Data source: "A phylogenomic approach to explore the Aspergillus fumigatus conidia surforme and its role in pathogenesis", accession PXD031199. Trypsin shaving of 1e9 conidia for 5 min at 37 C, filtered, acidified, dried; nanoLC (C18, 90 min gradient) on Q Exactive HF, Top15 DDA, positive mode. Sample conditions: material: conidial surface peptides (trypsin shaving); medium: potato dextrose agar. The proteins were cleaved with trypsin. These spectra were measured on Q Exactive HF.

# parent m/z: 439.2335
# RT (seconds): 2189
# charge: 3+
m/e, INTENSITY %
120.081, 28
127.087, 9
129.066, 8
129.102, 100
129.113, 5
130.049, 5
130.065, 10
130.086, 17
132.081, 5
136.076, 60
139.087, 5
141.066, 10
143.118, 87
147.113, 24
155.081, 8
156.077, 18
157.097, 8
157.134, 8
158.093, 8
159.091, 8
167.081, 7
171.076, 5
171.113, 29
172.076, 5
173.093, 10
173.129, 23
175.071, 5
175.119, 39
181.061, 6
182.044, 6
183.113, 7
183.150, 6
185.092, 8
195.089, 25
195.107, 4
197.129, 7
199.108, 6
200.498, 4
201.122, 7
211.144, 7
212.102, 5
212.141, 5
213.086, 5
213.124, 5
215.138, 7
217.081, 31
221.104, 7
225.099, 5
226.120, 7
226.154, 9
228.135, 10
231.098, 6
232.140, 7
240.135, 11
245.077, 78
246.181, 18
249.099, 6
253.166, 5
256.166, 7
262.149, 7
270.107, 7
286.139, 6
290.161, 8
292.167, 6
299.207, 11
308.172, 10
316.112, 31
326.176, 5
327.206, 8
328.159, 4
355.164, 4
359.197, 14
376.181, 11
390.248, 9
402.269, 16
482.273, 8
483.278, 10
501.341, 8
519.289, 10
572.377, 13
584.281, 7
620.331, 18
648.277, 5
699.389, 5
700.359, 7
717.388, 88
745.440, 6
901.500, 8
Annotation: 129.11 is imm R; 143.12 is a2; 158.09 is y1-NH3; 171.11 is b2; 175.12 is y1; 262.15 is y2; 286.14 is b3; 316.11 is internal DEA; 359.20 is y6^2+; 390.25 is y3; 519.29 is y4; 620.33 is y5; 700.36 is y6-NH3; 717.39 is y6; 901.50 is y8
Interpretation: GLDEALPTEKSR - 99%
Mods: none
Precursor error: +0.6 ppm
Bonds covered: 9 of 11
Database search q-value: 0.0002
Order not fixed by the main ion series: G1-L2, A5-L6